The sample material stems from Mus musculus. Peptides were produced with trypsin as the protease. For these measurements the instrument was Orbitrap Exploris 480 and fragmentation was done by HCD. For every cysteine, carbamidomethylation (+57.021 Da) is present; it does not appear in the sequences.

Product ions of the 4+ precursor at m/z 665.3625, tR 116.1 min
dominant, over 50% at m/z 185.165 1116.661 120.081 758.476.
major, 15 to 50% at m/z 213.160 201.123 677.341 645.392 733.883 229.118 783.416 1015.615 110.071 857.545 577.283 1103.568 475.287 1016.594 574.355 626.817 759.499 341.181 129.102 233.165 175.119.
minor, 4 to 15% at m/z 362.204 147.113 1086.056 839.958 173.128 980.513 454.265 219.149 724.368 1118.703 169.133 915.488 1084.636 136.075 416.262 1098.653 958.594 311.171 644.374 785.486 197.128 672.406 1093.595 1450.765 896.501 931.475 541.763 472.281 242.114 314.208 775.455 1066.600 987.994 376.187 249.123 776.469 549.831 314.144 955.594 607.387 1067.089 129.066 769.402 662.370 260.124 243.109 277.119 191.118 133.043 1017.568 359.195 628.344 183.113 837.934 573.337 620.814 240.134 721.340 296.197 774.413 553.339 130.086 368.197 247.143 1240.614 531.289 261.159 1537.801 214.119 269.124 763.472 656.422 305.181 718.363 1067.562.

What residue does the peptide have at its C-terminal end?
R, that is, arginine.

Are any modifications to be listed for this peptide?
No, none.

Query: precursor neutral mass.
Computed: 2657.421 Da. Method: (m/z − 1.00728) × 4.

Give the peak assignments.
y12(2+) at 677.341, y13(2+) at 733.883, y14(2+) at 783.416, y10(2+) at 577.283, y11(2+) at 626.817, y1 at 175.119, y15(2+) at 839.958, b10 at 980.513, imm. Y at 136.075, b13-18(2+) at 644.374, b11 at 1093.595, y16(2+) at 896.501, y9(2+) at 541.763, b4 at 314.144, b2 at 129.066, b3 at 243.109, y14-18(2+) at 774.413

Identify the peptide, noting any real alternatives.
- GANAVNPDKLLVITVATAETEGYRR: near certain, 99%
Apparently also in the isolation window: LVTGTVLAVLGSAK (2+, m/z 664.91): y1 at 147.113, b2 at 213.160, y3 at 305.181, b3 at 314.208, y4 at 362.204, y5 at 475.287, y6 at 574.355, y7 at 645.392, y8 at 758.476, y9 at 857.545, y10 at 958.594, y11 at 1015.615, y12 at 1116.661